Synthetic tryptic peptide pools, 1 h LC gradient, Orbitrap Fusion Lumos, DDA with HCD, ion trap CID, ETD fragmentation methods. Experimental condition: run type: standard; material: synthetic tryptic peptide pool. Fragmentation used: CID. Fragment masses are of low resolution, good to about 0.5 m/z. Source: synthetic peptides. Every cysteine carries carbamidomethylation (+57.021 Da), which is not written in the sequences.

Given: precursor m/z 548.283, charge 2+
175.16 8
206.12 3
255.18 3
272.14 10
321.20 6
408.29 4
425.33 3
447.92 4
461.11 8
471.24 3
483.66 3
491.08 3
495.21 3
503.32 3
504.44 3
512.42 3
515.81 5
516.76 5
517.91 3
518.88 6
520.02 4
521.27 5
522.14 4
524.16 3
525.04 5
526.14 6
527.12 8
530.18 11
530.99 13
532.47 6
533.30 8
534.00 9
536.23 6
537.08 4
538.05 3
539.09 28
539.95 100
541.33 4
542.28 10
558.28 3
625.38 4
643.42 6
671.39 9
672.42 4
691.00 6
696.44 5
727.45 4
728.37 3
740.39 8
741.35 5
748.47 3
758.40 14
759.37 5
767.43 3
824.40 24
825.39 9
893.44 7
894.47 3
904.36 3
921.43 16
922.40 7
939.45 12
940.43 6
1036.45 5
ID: RDGAASLSYR (prob. 0.99)
Mods: none | Calculated monoisotopic mass: 1094.5469 Da | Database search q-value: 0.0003 | Precursor neutral mass: 1094.551 Da | Stretches of unproven order: none
Fragment matches:
m/z 175.16: y1
m/z 425.33: y3
m/z 625.38: y5
m/z 696.44: y6
m/z 767.43: y7
m/z 824.40: y8
m/z 939.45: y9
m/z 272.14: b2
m/z 471.24: b5
m/z 558.28: b6
m/z 671.39: b7
m/z 758.40: b8
m/z 921.43: b9
m/z 321.20: y2-NH3
m/z 408.29: y3-NH3
m/z 521.27: y4-NH3
m/z 255.18: b2-NH3
m/z 541.33: b6-NH3
m/z 740.39: b8-H2O
m/z 904.36: b9-NH3
m/z 893.44: a9
m/z 539.09: p-H2O^2
m/z 672.42: b7 iso1
m/z 759.37: b8 iso1
m/z 825.39: y8 iso1
m/z 940.43: y9 iso1